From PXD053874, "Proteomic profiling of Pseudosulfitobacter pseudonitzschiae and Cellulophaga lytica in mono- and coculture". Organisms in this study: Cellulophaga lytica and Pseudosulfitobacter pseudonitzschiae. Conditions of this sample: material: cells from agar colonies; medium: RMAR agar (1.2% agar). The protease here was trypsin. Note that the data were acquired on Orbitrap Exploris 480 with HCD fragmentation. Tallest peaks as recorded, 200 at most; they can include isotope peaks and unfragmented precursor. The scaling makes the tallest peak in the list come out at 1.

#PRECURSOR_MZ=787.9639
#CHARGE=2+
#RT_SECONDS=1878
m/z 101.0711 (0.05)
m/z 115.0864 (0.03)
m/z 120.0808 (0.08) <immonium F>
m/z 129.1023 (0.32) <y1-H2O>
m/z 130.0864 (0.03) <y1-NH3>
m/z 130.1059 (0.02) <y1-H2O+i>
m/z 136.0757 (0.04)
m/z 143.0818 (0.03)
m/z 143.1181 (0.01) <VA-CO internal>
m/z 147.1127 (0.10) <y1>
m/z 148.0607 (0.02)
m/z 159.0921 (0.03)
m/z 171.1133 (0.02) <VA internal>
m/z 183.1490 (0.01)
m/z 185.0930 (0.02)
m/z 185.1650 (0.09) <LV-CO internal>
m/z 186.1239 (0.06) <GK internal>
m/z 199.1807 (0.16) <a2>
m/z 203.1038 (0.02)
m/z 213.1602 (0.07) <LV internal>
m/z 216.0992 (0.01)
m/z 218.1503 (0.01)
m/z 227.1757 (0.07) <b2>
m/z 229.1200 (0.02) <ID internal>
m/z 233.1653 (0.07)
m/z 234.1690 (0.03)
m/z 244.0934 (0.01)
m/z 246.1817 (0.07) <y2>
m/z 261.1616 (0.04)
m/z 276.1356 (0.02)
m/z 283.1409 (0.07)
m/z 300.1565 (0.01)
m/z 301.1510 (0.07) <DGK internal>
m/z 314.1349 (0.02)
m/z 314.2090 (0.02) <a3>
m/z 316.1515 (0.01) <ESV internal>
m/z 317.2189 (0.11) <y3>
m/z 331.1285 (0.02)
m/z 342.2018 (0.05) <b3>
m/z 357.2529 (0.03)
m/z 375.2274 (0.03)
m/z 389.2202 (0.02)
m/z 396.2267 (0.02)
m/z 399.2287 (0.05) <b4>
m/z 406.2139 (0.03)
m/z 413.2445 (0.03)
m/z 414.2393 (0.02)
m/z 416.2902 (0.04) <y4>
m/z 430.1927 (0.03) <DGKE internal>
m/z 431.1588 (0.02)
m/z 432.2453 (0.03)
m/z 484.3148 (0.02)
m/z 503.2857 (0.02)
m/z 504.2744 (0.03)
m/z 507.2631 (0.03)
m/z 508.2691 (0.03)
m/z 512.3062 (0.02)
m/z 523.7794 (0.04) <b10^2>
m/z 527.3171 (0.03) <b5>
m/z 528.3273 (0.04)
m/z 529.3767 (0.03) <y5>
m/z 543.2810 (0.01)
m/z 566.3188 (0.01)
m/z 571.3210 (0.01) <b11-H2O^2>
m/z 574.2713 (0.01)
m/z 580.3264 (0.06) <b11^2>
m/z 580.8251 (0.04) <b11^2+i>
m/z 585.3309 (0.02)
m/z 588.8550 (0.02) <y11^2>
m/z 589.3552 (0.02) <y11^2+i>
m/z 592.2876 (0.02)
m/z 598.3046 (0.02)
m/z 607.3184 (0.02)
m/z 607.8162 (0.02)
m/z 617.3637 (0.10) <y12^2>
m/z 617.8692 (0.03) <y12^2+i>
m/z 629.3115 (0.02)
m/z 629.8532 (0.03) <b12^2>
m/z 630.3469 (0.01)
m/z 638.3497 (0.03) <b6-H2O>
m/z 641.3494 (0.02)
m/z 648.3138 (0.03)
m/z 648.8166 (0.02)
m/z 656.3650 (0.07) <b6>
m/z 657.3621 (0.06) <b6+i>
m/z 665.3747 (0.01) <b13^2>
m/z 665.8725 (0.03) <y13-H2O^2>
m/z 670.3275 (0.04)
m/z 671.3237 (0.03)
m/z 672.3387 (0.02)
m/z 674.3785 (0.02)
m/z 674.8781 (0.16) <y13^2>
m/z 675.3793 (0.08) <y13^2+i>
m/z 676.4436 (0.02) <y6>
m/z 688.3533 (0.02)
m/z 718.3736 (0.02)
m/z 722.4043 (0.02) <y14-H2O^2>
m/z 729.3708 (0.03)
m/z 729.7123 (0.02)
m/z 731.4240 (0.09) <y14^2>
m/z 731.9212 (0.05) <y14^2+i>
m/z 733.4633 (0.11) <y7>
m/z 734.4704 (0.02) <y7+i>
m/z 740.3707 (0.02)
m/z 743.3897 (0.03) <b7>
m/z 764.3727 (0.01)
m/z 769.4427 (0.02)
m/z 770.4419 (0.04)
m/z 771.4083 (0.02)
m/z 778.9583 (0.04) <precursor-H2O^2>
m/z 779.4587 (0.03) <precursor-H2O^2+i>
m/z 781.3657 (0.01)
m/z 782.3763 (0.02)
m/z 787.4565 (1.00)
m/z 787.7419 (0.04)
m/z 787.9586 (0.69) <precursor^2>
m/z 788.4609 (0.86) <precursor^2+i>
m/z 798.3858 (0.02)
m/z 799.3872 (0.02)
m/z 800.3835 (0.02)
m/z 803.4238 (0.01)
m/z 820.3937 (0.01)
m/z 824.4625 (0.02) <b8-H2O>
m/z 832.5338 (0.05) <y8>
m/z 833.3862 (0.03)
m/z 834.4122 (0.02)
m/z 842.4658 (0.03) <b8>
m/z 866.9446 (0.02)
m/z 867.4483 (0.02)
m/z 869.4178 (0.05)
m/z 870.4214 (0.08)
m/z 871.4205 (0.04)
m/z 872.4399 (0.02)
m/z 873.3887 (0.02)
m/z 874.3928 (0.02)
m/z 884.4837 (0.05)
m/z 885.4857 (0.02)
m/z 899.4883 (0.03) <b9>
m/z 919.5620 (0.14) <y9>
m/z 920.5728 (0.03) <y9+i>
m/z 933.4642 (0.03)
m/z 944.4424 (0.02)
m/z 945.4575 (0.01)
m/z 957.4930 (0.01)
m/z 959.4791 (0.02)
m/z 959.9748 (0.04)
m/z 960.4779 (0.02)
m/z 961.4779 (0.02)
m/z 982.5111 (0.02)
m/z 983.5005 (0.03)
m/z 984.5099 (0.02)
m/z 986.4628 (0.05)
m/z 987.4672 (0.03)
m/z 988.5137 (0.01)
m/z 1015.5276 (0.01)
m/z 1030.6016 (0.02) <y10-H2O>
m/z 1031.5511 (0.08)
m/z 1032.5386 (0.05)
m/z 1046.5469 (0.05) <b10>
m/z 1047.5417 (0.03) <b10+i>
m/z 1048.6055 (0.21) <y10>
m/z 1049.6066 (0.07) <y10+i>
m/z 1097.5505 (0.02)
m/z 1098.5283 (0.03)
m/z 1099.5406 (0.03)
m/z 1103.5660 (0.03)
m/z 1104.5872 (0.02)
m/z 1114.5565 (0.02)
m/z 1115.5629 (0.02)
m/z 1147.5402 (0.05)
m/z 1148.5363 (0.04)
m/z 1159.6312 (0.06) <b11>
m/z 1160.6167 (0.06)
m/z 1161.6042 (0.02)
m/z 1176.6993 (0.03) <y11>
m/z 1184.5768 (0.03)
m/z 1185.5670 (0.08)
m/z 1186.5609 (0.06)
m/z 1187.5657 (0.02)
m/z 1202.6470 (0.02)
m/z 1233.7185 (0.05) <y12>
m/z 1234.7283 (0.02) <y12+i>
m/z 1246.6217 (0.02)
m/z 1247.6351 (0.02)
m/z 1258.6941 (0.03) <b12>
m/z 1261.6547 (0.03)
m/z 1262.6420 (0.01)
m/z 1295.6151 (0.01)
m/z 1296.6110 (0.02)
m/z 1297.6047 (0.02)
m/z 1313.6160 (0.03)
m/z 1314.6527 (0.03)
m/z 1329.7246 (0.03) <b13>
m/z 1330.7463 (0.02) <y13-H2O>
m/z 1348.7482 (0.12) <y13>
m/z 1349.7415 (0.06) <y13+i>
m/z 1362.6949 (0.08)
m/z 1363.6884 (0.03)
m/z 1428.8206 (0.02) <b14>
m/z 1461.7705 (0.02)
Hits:
1. IIDGKESVGFLVAVK	0.99
PTMs: none | Elemental formula: C73H123N17O21 | Precursor error: +3.4 ppm | Matched intensity: 55% | Bonds covered: 14 of 14 | Protein: Dihydrolipoyllysine-residue succinyltransferase component of 2-oxoglutarate dehydrogenase complex (Celly_1821, F0RC10)
Probably mixed in: IFQSDIAQYTGMAK [z=2] - y2 218.1503, b2 261.1616, b3 389.2202, y4 406.2139, y5 507.2631, y6 670.3275, y7 798.3858, y8 869.4178